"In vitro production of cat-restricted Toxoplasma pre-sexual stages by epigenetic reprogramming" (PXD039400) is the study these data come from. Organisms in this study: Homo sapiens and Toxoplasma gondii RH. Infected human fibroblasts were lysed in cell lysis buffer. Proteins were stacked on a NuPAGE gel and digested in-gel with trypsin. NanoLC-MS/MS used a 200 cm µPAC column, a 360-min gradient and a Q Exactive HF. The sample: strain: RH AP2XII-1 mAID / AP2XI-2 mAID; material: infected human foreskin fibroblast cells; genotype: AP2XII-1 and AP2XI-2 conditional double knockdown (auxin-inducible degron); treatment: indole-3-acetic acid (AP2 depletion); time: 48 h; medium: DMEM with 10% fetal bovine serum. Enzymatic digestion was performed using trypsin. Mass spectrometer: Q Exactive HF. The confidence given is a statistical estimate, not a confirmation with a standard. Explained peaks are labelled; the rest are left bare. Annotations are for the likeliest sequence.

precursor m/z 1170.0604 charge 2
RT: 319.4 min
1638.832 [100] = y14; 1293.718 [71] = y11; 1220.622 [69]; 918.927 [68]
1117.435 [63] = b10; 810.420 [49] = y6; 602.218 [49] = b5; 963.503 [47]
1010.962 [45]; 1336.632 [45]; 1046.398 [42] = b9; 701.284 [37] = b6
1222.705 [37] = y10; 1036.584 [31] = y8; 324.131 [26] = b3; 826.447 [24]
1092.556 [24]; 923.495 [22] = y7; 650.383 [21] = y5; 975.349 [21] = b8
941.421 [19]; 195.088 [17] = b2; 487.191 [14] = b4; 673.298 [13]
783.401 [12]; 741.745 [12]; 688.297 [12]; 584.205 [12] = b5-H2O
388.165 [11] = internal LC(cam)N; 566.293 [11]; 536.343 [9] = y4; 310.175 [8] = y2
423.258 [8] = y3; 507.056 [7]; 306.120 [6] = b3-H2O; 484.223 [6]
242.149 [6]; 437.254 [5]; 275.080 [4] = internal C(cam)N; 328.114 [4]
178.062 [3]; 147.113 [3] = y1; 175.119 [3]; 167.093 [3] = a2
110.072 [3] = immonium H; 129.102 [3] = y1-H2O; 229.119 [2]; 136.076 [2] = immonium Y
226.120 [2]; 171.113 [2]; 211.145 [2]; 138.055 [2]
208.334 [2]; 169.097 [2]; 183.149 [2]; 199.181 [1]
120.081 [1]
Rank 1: GHEYDVC(cam)NAASVLLC(cam)NLLYK 0.99
Molecular formula: C102H159N27O32S2 | Error: -1.0 ppm | Intensity explained: 60% | Cleavages seen: 16 of 19 | Measured neutral mass: 2338.106 Da